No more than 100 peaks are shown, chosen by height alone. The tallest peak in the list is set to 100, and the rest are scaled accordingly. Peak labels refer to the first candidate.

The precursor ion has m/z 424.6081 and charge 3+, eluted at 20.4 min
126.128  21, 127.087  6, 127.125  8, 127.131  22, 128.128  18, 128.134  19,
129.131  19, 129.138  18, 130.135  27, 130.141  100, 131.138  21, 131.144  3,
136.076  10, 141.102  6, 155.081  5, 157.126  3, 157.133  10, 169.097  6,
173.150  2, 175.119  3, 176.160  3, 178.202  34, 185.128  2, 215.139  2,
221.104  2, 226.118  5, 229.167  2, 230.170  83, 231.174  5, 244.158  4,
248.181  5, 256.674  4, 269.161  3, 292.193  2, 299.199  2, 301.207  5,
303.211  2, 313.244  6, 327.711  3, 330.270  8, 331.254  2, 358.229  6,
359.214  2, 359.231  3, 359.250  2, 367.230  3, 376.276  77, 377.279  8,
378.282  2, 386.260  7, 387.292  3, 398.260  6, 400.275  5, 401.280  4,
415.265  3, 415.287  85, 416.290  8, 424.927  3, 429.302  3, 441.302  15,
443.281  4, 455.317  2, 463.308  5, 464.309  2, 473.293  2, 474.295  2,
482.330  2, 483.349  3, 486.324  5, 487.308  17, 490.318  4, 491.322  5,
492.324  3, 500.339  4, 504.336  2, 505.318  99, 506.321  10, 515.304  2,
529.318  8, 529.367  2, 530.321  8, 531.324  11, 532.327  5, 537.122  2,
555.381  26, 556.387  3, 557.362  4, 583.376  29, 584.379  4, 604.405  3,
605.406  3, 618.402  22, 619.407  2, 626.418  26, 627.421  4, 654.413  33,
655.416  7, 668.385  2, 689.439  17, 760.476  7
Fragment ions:
130.141	tag reporter
505.318	y2
230.170	intact tag
376.276	y1
654.413	b5
583.376	b4
130.135	tag reporter
626.418	a5
555.381	a4
618.402	y3
127.131	tag reporter
126.128	tag reporter
131.138	tag reporter
128.134	tag reporter
129.131	tag reporter
129.138	tag reporter
128.128	tag reporter
487.308	y2-H2O
689.439	y4
506.321	y2 iso1
377.279	y1 iso1
127.125	tag reporter
655.416	b5 iso1
231.174	intact tag iso1
226.118	b3
584.379	b4 iso1
627.421	a5 iso1
244.158	y2-H2O^2
327.711	b5^2
556.387	a4 iso1
131.144	tag reporter
359.250	y1-NH3
378.282	y1 iso2
292.193	b4^2
619.407	y3 iso1
Putative IDs:
1) AGPK[TMT6plex]ALEK[TMT6plex] - firm
Precursor error: +0.8 ppm
Intensity explained: 66%

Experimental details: Taxon: Mus musculus. Recorded for this sample: run type: fraction series; material: liver; genotype: Hlcs floxed; time: 24 h fasted; tmt mix: eGFP-injected control and iCre-injected Hlcs liver knockout; fraction: 2. The peptides result from digestion with trypsin. The spectra come from Orbitrap Fusion Lumos, and fragmentation was by HCD.